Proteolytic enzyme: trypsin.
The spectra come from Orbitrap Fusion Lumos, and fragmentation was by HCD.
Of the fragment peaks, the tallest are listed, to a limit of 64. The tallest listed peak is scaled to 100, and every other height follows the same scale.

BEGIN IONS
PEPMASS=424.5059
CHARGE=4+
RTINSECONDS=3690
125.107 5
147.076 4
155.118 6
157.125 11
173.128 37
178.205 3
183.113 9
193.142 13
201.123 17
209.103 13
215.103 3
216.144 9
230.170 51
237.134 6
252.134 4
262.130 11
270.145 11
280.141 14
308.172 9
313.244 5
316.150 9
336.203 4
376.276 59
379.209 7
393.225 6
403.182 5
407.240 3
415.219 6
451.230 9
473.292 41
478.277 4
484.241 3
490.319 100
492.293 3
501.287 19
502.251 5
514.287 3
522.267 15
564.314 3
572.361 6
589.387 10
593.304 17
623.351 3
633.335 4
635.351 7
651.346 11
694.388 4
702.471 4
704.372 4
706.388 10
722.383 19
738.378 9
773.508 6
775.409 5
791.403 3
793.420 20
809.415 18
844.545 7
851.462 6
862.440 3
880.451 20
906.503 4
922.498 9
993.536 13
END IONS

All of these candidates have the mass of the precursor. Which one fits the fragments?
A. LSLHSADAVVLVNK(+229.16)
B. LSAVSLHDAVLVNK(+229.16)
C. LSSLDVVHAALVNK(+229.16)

It's C: LSSLDVVHAALVNK(+229.16).

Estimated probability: 99%
Ion assignments: 490.319 = y2, 376.276 = y1, 230.170 = whole tag, 473.292 = y2-17, 173.128 = a2, 201.123 = b2, 280.141 = internal HAA, 209.103 = internal HA, 993.536 = b10, 270.145 = b3-18, 589.387 = y3, 451.230 = internal DVVH, 922.498 = b9, 316.150 = internal SLD, 308.172 = internal VHA, 183.113 = b2-18, 379.209 = internal VHAA, 844.545 = y6, 237.134 = internal VH, 415.219 = internal SLDV, 773.508 = y5, 572.361 = y3-17, 393.225 = internal HAAL, 851.462 = b8, 403.182 = internal SSLD, 336.203 = internal VVH, 702.471 = y4, 407.240 = internal VVHA, 215.103 = internal DV